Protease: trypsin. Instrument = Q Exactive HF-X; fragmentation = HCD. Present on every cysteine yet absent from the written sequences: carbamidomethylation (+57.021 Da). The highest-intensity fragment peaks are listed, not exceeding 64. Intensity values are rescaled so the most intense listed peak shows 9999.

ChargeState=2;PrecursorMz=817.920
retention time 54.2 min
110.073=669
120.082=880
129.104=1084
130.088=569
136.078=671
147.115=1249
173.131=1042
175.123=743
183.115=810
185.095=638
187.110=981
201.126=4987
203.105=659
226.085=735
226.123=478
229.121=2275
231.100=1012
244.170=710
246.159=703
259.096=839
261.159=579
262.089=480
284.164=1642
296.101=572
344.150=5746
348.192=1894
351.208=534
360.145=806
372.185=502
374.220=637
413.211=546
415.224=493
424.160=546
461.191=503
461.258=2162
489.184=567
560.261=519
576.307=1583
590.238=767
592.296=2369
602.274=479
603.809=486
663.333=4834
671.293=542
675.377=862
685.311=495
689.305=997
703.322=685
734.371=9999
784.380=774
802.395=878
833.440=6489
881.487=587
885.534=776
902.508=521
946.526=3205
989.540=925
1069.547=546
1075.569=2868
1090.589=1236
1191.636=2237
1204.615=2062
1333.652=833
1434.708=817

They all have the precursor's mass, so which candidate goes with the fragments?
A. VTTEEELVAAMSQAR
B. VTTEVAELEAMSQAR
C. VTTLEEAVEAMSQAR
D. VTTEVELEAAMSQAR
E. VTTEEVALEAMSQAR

A (VTTEEELVAAMSQAR).

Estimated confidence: 99%
Interpreted peaks:
m/z 175.123: y1
m/z 246.159: y2
m/z 374.220: y3
m/z 592.296: y5
m/z 663.333: y6
m/z 734.371: y7
m/z 833.440: y8
m/z 946.526: y9
m/z 1075.569: y10
m/z 1204.615: y11
m/z 1333.652: y12
m/z 1434.708: y13
m/z 201.126: b2
m/z 560.261: b5
m/z 689.305: b6
m/z 802.395: b7
m/z 183.115: b2-H2O
m/z 284.164: b3-H2O
m/z 413.211: b4-H2O
m/z 671.293: b6-H2O
m/z 784.380: b7-H2O
m/z 173.131: a2
m/z 185.095: int(TT-H2O)
m/z 203.105: int(TT)
m/z 231.100: int(TE)
m/z 259.096: int(EE)
m/z 360.145: int(TEE)
m/z 461.191: int(TTEE)
Likely co-fragmented peptide: DIDVTTSNLVDISNK, 2+, precursor 817.43. Ions: y1 147.115, b2 229.121, y2 261.159, b3 344.150, y3 348.192, y5 576.307, y6 675.377, y8 902.508, y9 989.540, y10 1090.589, y11 1191.636